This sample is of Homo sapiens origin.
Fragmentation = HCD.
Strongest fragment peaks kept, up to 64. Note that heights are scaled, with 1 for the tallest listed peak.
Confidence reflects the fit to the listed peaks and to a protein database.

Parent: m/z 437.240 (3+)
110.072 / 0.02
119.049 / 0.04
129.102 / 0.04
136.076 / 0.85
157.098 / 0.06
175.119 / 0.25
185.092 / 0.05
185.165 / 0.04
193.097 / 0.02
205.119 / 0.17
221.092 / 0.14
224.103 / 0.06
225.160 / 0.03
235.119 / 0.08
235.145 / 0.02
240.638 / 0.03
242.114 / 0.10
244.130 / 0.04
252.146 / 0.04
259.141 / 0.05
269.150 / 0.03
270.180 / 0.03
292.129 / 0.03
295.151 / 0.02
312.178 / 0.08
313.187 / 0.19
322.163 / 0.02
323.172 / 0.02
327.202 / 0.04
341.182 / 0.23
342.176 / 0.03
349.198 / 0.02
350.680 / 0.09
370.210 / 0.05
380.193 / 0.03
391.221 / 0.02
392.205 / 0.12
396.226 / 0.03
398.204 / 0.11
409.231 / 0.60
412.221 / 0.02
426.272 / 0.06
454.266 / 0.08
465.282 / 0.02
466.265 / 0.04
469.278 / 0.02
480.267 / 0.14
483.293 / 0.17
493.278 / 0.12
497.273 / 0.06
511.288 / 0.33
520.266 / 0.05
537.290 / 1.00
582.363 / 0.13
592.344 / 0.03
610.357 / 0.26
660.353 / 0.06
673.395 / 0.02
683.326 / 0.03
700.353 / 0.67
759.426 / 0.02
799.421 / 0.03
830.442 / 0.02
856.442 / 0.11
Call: PSGVIGVYGAPHR (prob. 99%)
PTMs: none; Formula: C59H92N18O16; Matched intensity: 89%; Source protein: Doublecortin domain-containing protein 2B (DCDC2B, A2VCK2); Position in protein: 282-294; Organism: Homo sapiens; Precursor neutral mass: 1308.698 Da; Order not shown by the fragments: P1-S2
Ion assignments: 110.072: immonium H, 136.076: immonium Y, 157.098: a2+, 175.119: y1+, 185.092: b2+, 193.097: YG-CO internal, 205.119: y3++, 221.092: YG internal, 224.103: b3-H2O+, 235.119: PH internal, 240.638: y4++, 242.114: b3+, 244.130: SGV internal, 269.150: y5++, 270.180: GVI internal, 292.129: YGA internal, 295.151: y2-NH3+, 312.178: y2+, 313.187: a4+, 323.172: b4-H2O+, 327.202: GVIG internal, 341.182: b4+, 350.680: y6++, 391.221: y3-H2O+, 392.205: y3-NH3+, 409.231: y3+, 426.272: a5+, 454.266: b5+, 480.267: y4+, 483.293: a6+, 493.278: b6-H2O+, 511.288: b6+, 520.266: y5-NH3+, 537.290: y5+, 582.363: a7+, 592.344: b7-H2O+, 610.357: b7+, 683.326: y6-NH3+, 700.353: y6+, 799.421: y7+, 830.442: b9+, 856.442: y8+